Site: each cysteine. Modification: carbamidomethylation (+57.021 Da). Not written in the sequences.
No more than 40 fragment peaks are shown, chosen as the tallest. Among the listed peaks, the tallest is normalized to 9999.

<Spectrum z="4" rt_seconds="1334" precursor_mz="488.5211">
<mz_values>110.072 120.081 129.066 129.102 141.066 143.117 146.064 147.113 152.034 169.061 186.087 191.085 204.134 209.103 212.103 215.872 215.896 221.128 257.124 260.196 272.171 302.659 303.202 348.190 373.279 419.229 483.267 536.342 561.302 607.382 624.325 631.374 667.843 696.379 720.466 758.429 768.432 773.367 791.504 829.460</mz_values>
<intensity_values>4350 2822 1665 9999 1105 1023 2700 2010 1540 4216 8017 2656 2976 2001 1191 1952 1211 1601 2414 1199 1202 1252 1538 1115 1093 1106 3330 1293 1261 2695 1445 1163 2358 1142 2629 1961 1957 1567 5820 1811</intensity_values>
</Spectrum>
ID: DGIKFPDVIHAFKPNPR [90%]
Modified residues: none; Formula: C91H139N25O23; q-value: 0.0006; From protein: Catalase (LOC100846426, A0A0Q3F350); Residues: 147-163; Taxon: Brachypodium distachyon
Explained peaks: 110.072 -> imm H, 120.081 -> imm F, 272.171 -> y2, 483.267 -> y4, 561.302 -> b5, 758.429 -> y6, 829.460 -> y7
Likely co-fragmented peptide: GQALAYLLK, charge 2, m/z 488.80; its peaks: 147.113 -> y1, 186.087 -> b2, 257.124 -> b3, 260.196 -> y2, 373.279 -> y3, 536.342 -> y4, 607.382 -> y5, 720.466 -> y6, 791.504 -> y7

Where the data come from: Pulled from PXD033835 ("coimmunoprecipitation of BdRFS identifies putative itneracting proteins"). Species sampled: Brachypodium distachyon. The peptides come from proteins digested with trypsin. Instrument: Q Exactive HF, HCD.